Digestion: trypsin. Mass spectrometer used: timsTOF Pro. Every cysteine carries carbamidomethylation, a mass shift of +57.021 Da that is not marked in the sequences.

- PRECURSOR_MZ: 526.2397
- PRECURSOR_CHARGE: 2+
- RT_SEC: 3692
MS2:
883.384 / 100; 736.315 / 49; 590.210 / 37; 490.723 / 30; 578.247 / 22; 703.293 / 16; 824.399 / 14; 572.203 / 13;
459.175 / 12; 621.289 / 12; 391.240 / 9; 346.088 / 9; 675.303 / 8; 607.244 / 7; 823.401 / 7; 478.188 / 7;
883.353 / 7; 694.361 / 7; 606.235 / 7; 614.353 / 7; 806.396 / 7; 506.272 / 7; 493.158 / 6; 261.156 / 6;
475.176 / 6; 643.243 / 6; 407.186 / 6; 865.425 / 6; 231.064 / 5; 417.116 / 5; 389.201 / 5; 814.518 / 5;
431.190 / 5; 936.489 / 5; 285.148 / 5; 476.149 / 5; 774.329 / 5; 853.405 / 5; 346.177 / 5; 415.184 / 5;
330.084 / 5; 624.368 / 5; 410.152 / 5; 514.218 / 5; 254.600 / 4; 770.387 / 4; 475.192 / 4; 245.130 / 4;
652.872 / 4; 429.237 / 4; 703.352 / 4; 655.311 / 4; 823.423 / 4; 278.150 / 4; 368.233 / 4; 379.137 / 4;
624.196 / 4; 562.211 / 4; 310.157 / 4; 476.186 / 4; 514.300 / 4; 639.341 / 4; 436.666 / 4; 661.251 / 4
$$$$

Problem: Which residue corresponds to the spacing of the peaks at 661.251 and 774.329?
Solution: The gap equals 113.078 and corresponds to leucine or isoleucine (L/I), which has a residue mass of 113.084.

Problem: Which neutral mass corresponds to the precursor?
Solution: Applying (m/z − 1.00728) × 2 yields 1050.465 Da.

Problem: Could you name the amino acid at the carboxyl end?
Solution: Lysine, i.e. K.

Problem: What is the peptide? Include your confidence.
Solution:
1) APFDDDLMK (very high, 99%)

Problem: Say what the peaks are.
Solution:
mz,ion
278.150,y2
346.088,int. DDD
391.240,y3
431.190,b4
490.723,y8²⁺
493.158,int. FDDD
506.272,y4
590.210,int. PFDDD
621.289,y5
643.243,b6-H2O
661.251,b6
703.293,int. PFDDDL
736.315,y6
774.329,b7
883.384,y7

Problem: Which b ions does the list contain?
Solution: b4, b6 and b7.

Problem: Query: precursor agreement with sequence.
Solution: Error in ppm: -4.1 (calculated m/z 526.2419).